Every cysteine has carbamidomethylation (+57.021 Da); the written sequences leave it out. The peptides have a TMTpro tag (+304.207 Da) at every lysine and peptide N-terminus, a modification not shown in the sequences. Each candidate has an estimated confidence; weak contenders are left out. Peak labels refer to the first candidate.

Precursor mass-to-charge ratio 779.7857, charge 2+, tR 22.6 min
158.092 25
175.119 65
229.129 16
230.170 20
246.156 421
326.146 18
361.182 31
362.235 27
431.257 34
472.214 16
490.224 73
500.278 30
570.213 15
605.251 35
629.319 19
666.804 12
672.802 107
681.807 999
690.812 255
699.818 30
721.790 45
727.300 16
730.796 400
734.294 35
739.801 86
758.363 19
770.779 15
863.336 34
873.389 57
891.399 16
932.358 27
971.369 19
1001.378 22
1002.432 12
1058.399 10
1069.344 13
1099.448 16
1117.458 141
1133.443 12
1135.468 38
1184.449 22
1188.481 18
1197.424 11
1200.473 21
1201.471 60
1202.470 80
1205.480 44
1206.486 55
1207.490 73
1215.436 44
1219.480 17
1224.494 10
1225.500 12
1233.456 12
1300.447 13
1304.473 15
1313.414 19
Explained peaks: 175.119 (y_1 +R); 246.156 (y_2 +A); 361.182 (y_3 +D); 490.224 (y_4 +E); 605.251 (y_5 +D); 734.294 (y_6 +E); 863.336 (y_7 +E); 362.235 (b_1 +G); 1069.344 (b_6); 1313.414 (b_8 +ED); 158.092 (y_1-NH3); 229.129 (y_2-NH3); 472.214 (y_4-H2O); 932.358 (y_8-H3PO4); 431.257 (b_2-H3PO4); 727.300 (b_4-H3PO4); 971.369 (b_6-H3PO4); 1215.436 (b_8-H3PO4); 730.796 (precursor-H3PO4 2+); 770.779 (precursor-H2O 2+)
Match: GS(+79.97)S(+79.97)EEDEDAR
Match probability: 99%
Close rivals: n/a
Chemical formula: C48[13C]7H90N14[15N]2O32P2
Precursor mass error: +0.7 ppm
Protein: LEM domain-containing protein 2 (LEMD2, Q8NC56)
Species: Homo sapiens

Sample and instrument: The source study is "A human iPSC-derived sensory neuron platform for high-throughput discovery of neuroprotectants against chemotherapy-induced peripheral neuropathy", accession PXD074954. The sample was sourced from Homo sapiens. Recorded for this sample: run type: fraction series; extract: Fe-NTA phosphopeptide enrichment; fraction: 13. The protease used was trypsin. MS instrument: Orbitrap Ascend | fragmentation: HCD.